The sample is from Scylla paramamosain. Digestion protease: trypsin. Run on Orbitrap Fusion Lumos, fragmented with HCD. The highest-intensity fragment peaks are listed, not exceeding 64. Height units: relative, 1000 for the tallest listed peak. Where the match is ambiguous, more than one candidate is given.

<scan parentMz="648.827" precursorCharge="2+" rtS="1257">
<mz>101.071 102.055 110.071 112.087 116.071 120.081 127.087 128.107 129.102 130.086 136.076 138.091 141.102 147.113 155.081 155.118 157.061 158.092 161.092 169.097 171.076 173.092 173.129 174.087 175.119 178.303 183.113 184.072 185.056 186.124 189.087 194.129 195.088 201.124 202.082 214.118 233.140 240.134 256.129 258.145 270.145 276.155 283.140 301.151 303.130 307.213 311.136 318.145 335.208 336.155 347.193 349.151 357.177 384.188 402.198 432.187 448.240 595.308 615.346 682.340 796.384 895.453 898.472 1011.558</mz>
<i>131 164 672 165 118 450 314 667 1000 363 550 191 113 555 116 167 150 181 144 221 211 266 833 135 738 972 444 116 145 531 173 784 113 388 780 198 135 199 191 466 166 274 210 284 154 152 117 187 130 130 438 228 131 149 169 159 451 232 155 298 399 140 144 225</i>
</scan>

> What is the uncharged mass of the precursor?
That works out to 1295.639 Da: (m/z − 1.00728) × 2.

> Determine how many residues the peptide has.
Residues: 12.

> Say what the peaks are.
129.10 y(1)-H2O, 173.13 a(2), 147.11 y(1), 258.15 y(2)-H2O, 448.24 y(4), 120.08 imm F, 183.11 b(2)-H2O, 347.19 y(3), 796.38 y(7), 201.12 b(2), 130.09 y(1)-NH3, 682.34 y(6), 301.15 int SNV, 276.16 y(2), 595.31 y(5), 349.15 int NSF, 283.14 int SNV-H2O, 318.15 int SFT-H2O, 402.20 b(4), 270.15 b(3)-H2O, 102.06 imm E, 303.13 int TSN, 384.19 b(4)-H2O, 895.45 y(8), 336.16 int SFT

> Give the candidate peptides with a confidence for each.
VTSNVNSFTAEK
Estimated confidence: very strong, 99%

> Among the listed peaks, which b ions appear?
b2 and b4.